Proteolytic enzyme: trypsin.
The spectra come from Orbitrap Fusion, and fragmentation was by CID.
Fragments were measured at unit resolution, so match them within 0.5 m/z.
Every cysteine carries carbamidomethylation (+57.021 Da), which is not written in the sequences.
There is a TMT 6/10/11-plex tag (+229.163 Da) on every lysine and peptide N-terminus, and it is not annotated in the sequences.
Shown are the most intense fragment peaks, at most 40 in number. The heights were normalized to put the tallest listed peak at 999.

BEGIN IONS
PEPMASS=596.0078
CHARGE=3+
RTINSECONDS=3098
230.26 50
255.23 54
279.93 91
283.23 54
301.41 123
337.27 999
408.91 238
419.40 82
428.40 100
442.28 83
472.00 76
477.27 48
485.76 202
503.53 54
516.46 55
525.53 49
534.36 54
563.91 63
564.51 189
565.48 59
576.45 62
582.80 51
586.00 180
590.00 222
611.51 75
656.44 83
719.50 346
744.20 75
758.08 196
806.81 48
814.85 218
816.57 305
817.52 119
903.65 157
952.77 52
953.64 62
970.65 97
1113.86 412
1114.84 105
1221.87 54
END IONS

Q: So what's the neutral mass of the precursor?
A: In daltons, 1785.002, from (m/z − 1.00728) × 3.

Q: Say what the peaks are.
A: y2-NH3 255.23, b3(2+) 279.93, y5(2+) 283.23, b4(2+) 337.27, y8(2+) 408.91, b6(2+) 442.28, b7(2+) 485.76, b8-H2O(2+) 525.53, b8(2+) 534.36, b9(2+) 582.80, prec-H2O(3+) 590.00, b10(2+) 611.51, b4-NH3 656.44, y7 719.50, b13(2+) 758.08, b14(2+) 806.81, y8 816.57, y8 isotope 817.52, y9 903.65, b7-NH3 953.64, b7 970.65, y11 1113.86, y11 isotope 1114.84, b10 1221.87

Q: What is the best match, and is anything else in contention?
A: TARDPISPPGPPVPR
Match confidence: 99%

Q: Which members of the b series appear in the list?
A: b3, b4, b6, b7, b8, b9, b10, b13 and b14.